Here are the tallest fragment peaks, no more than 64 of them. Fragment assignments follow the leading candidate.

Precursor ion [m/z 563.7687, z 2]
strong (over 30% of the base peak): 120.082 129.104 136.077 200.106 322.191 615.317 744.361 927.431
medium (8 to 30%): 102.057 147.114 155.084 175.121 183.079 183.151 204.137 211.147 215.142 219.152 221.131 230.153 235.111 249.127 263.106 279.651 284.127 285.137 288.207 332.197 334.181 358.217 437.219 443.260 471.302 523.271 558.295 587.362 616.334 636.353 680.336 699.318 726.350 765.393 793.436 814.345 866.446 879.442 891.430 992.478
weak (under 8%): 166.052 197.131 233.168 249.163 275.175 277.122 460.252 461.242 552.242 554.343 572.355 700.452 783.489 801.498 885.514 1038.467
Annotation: 120.082 -> F immonium; 200.106 -> b2; 927.431 -> y7; 322.191 -> y2; 183.079 -> b2-NH3; 814.345 -> y6; 699.318 -> y5; 437.219 -> y3; 175.121 -> y1; 1038.467 -> y8-NH3
Peptide call: AQLDFDDFR, secure
Error: +12.2 ppm; Matched intensity: 31%; Backbone bonds with an ion: 6 of 8; Source protein: DEAD/DEAH box helicase family protein (KII88_09180, A0AB35G1V1); Species: Leuconostoc gelidum; Residues whose order the peaks leave open: A1-Q2, F5-D6

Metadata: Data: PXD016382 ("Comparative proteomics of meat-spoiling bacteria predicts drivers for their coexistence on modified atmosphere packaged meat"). The sample: material: bacterial cells; medium: meat simulation medium; time: exponential growth phase. Cleavage enzyme: trypsin. Tandem mass spectra were obtained on Q Exactive HF-X by means of HCD fragmentation.